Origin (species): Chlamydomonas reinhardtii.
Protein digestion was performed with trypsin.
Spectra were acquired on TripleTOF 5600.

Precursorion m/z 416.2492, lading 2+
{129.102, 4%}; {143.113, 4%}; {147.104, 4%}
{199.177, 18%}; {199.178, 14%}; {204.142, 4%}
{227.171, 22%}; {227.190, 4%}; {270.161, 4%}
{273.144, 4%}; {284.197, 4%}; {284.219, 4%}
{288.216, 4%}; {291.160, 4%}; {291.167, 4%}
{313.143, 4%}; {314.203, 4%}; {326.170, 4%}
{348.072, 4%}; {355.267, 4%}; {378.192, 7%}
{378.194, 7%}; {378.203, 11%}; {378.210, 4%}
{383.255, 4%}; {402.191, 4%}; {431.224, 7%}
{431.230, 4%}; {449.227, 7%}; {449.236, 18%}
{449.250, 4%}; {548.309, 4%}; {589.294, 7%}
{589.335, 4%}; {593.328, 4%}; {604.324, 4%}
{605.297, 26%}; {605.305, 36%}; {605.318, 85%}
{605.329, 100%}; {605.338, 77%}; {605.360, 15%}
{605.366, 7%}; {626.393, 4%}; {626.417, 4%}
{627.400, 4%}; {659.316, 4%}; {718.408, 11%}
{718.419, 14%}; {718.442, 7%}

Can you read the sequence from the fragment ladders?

The precursor ion (m/z 416.2492, charge 2+) has a neutral mass of 830.484 Da.

Take water plus a proton (19.018) as the start and read the y series from the C-terminus:
y(n) 291.167: +272.149 = a gap, not read here
y(n) 378.203: +87.036 = S
y(n) 449.236: +71.033 = A
y(n) 548.309: +99.073 = V
y(n) 605.329: +57.020 = G
y(n) 718.408: +113.079 = L/I
From the last y ion to the intact peptide (MH+): 113.08 = L/I

b ions, from the N-terminus, starting at a proton (1.007):
b2 227.171: +226.164 = a mass that would fit L/I + L/I
b3 284.197: +57.026 = G

Sequence with mass gaps: LLGVAS[272.149]. Read L as L or I.

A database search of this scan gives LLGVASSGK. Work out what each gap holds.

SGK weighs 272.148, for the gap of 272.149.
Calculated mass 830.486 Da; observed 830.484 Da.

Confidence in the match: 99%
Fragment assignments: 605.329: y7, 227.171: b2, 449.236: y5, 199.178: a2, 378.203: y4, 718.408: y8, 431.224: y5-H2O, 129.102: y1-H2O, 284.197: b3, 291.167: y3, 548.309: y6